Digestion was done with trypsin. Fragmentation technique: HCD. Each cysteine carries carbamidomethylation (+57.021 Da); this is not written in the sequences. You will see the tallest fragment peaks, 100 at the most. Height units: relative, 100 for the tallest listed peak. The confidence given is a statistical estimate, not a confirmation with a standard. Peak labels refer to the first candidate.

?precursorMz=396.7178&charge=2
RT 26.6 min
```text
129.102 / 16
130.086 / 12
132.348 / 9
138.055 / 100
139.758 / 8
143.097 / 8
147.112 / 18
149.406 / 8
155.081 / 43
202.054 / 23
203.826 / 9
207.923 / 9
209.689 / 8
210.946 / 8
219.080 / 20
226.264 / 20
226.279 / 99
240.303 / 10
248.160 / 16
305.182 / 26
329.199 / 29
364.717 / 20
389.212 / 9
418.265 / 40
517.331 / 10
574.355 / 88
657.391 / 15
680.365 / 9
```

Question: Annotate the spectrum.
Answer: y1 +K at 147.11 | y2 +T at 248.16 | y3 +G at 305.18 | y4 +L at 418.27 | y5 +V at 517.33 | y6 +G at 574.36 | b2 +AM(+15.99) at 219.08 | y1-H2O at 129.10 | y1-NH3 at 130.09 | y7-CH4SO at 657.39 | b2-CH4SO at 155.08 | parent-CH4SO^2 at 364.72

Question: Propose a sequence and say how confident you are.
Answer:
1) AM(+15.99)GVLGTK - 99%

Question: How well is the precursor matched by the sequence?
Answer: Theoretical m/z = 396.7178, thus error = -0.1 ppm.

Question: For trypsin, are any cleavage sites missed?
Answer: Missed sites: 0.